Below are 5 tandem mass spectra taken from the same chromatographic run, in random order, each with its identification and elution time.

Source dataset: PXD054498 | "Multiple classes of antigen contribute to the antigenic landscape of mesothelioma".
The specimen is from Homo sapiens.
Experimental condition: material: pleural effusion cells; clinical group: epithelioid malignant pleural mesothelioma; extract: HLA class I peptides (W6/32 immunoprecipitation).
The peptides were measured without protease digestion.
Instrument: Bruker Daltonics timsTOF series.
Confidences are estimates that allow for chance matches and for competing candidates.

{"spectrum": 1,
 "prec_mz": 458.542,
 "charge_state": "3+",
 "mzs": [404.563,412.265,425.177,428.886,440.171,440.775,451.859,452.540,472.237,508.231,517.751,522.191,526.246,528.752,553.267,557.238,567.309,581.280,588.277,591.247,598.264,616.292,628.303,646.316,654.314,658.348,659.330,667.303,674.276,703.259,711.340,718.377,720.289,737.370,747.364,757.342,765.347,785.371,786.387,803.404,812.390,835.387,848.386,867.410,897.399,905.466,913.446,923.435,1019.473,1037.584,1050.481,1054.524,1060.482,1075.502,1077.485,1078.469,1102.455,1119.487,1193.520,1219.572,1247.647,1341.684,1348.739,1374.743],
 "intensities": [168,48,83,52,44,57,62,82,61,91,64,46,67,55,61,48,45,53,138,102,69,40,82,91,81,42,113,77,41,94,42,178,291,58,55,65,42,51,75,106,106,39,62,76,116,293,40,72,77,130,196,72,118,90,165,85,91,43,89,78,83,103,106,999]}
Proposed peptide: HTWTKESAHNY
Estimated confidence: 99%
Peaks accounted for:
- b3, 425.177
- p-18^3+, 452.540
- b4-18, 508.231
- b4, 526.246
- b10-17^2+, 588.277
- y5, 591.247
- b5, 654.314
- y6-17, 703.259
- y6, 720.289
- b6-18, 765.347
- y7, 848.386
- b8-18, 923.435
- b9-18, 1060.482
- b9, 1078.469
- y10-17, 1219.572
RT (min): 6.6

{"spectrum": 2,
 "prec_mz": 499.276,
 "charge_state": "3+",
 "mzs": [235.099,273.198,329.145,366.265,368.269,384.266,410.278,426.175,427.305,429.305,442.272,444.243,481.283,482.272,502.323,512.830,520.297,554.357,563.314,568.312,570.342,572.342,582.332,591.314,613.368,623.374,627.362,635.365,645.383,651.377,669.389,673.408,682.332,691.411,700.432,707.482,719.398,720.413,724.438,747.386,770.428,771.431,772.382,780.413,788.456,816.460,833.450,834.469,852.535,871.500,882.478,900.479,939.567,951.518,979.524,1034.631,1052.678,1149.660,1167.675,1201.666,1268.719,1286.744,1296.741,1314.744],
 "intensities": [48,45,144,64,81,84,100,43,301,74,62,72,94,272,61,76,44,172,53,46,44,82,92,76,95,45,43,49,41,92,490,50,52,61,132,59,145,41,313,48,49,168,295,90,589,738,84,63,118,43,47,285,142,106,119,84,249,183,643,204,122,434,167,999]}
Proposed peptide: RVKDPKKSLDFY
Estimated confidence: 99%
Peaks accounted for:
- y2, 329.145
- b3, 384.266
- internal KSLD, 444.243
- b4-18, 481.283
- b4-17, 482.272
- internal PKKSL, 554.357
- internal PKKSLD, 669.389
- b6, 724.438
- y6, 772.382
- b7, 852.535
- y7, 900.479
- b8, 939.567
- y8-18, 979.524
- b9-18, 1034.631
- b10-18, 1149.660
- b10, 1167.675
- a11, 1286.744
- b11-18, 1296.741
- b11, 1314.744
RT (min): 15.5

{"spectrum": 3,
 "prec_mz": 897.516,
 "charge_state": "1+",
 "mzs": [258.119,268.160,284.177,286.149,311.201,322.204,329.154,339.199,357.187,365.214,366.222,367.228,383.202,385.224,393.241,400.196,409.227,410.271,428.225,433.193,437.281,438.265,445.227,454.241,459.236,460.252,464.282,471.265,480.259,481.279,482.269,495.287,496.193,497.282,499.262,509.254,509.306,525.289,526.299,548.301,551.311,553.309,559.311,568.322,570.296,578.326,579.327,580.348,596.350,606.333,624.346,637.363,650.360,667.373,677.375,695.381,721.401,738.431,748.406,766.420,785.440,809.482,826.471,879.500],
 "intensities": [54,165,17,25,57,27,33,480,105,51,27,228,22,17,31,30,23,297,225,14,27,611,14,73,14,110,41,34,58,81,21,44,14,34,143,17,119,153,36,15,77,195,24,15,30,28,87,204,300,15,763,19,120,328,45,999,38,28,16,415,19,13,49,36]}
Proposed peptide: APVAVWAAL
Estimated confidence: 99%
Peaks accounted for:
- internal WA, 258.119
- b3, 268.160
- internal VW, 286.149
- a4, 311.201
- internal WAA, 329.154
- b4, 339.199
- internal AVW, 357.187
- internal PVAV, 367.228
- a5, 410.271
- internal AVWA, 428.225
- b5, 438.265
- y4, 460.252
- internal PVAVW, 553.309
- y5, 559.311
- a6, 596.350
- b6-18, 606.333
- b6, 624.346
- b7-18, 677.375
- b7, 695.381
- a8, 738.431
- b8-18, 748.406
- b8, 766.420
- y8, 826.471
- p-18, 879.500
RT (min): 52.9

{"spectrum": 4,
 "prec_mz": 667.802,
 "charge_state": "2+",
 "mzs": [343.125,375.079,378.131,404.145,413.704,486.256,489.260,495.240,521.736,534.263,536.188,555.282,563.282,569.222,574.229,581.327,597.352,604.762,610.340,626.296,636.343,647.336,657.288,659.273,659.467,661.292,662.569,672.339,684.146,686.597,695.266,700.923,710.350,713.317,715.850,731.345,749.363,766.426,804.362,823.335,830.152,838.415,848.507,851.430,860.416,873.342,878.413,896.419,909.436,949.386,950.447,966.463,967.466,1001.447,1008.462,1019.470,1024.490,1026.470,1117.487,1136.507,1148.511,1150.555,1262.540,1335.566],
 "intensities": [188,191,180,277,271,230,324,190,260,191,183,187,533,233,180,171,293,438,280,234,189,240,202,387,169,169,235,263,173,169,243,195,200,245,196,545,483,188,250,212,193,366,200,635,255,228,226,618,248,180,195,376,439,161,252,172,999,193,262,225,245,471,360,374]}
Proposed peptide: GEFKTWFQEY
Estimated confidence: 99%
Peaks accounted for:
- b5, 563.282
- y4-17, 569.222
- p-17^2+, 659.273
- b6-18, 731.345
- b6, 749.363
- y6, 873.342
- b7-18, 878.413
- b7, 896.419
- y7, 1001.447
- b8, 1024.490
- b9-17, 1136.507
- y8, 1148.511
RT (min): 41.9

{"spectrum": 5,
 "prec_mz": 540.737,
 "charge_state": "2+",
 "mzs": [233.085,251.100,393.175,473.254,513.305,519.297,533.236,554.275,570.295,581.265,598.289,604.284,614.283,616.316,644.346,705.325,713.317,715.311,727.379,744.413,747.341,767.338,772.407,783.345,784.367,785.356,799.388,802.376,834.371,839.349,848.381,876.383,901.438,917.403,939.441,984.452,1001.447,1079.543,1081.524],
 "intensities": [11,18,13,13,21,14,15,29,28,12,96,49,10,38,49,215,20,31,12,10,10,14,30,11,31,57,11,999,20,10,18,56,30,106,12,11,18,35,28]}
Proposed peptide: YDPTRNEW
Estimated confidence: 99%
Peaks accounted for:
- a2, 251.100
- y6-17^2+, 393.175
- internal PTRNE, 598.289
- y4, 604.284
- y5, 705.325
- b6, 747.341
- y6-18, 784.367
- y6-17, 785.356
- y6, 802.376
- a7, 848.381
- b7, 876.383
- y7, 917.403
RT (min): 17.6